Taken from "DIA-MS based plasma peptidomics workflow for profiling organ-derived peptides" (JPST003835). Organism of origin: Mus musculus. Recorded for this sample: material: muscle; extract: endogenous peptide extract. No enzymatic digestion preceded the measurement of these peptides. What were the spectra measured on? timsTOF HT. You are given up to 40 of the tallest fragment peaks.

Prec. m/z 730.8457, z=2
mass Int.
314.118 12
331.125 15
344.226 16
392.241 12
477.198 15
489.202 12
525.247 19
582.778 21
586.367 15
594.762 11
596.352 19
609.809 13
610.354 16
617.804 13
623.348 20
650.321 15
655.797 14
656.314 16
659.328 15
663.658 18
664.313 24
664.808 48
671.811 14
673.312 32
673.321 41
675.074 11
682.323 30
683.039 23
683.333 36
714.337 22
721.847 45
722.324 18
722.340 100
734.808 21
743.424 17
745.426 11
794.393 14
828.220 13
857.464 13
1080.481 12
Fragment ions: b3 331.125 | y5 596.352 | b11-H2O++ 664.313 | b11-NH3++ 664.808 | b11++ 673.321 | precursor-H2O++ 721.847 | precursor-NH3++ 722.340 | y6 743.424 | y7 857.464 | b9 1080.481
Proposed peptide: ENSWSNFKSKHP, 99%
Mods: none
Precursor mass error: -5.2 ppm
Share of listed intensity explained: 39%
Bonds covered: 6 of 11
Protein match: Seminal vesicle secretory protein 5 (Svs5, P30933)
Location: 60-71
Organism: Mus musculus
Order not fixed by the main ion series: E1-S3, W4-S5, K8-S9, K10-H11